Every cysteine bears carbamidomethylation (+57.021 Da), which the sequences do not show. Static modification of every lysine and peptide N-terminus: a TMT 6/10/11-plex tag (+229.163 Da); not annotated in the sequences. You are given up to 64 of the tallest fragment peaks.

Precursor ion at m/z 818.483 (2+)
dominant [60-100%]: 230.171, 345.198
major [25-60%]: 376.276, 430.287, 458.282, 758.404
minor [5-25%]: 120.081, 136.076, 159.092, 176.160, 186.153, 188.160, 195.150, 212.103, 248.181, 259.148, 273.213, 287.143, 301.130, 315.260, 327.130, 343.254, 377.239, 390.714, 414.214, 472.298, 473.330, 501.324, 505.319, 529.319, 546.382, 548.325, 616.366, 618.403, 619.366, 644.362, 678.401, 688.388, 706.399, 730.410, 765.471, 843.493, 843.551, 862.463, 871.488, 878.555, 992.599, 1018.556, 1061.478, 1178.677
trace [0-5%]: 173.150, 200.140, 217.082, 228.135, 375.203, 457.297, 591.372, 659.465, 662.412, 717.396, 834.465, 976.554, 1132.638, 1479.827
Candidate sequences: {"DIWNIFLEK": 0.99}
Modifications: only the fixed ones
Theoretical neutral mass: 1634.9438 Da
Taxon: Mus musculus
Measured neutral mass: 1634.951 Da
Assigned peaks: whole tag 230.17, b1 345.20, y1 376.28, b4 758.40, b2 458.28, a2 430.29, y4 765.47, b3 644.36, b5 871.49, y2 505.32, y3 618.40, immonium F 120.08, a4 730.41, b6 1018.56, a3 616.37, immonium W 159.09, int WN 301.13, a5 843.49, int IWN 414.21, y6 992.60, y5 878.56, y7 1178.68, int NI 228.14, int NI-CO 200.14, int NIF 375.20

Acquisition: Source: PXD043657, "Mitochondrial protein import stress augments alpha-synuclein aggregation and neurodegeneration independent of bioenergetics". This sample is of Mus musculus origin. Conditions of this sample: material: spinal cord, Triton X-100 insoluble fraction; extract: 0.5% Triton X-100 insoluble fraction. The protein sample was treated with trypsin for digestion. These spectra were measured on Orbitrap Fusion Lumos.